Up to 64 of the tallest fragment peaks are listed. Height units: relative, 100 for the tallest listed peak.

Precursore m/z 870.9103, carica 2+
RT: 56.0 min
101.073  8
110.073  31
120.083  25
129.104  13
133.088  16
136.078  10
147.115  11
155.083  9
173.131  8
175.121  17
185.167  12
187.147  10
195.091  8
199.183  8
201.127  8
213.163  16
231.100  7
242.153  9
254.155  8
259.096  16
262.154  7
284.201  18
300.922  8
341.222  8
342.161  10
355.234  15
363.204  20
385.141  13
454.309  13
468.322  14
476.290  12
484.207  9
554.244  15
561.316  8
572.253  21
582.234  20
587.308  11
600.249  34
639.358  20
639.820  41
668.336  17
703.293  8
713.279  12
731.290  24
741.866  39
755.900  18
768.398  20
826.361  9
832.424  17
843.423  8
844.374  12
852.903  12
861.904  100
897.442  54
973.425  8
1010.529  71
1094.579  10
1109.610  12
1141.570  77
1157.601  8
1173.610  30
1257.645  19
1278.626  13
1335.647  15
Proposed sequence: EEFGHMIEEYITSR
P(correct): 0.99
Modified residues: none; Elemental formula: C76H113N19O26S; Monoisotopic mass: 1739.7825 Da; Precursor mass error: +13.5 ppm; Matched intensity: 66%; Backbone bonds with an ion: 12 of 13; Neutral mass: 1739.806 Da; Order not fixed by the main ion series: none
Matched peaks: {"110.073": "H immonium", "120.083": "F immonium", "136.078": "Y immonium", "175.121": "y1", "195.091": "internal-GH", "231.100": "a2", "259.096": "b2", "262.154": "y2", "342.161": "internal-FGH", "363.204": "y3", "476.290": "y4", "572.253": "a5", "582.234": "b5-H2O", "600.249": "b5", "639.358": "y5", "639.820": "y10²⁺", "668.336": "y11²⁺", "703.293": "a6", "713.279": "b6-H2O", "731.290": "b6", "741.866": "y12²⁺", "768.398": "y6", "826.361": "b7-H2O", "844.374": "b7", "861.904": "precursor-H2O²⁺", "897.442": "y7", "973.425": "b8", "1010.529": "y8", "1141.570": "y9", "1278.626": "y10", "1335.647": "y11"}

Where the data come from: Conditions of this sample: material: bacterial cells; medium: meat simulation medium; time: exponential growth phase. Enzymatic digestion was performed using trypsin. Run on Q Exactive HF-X, fragmented with HCD.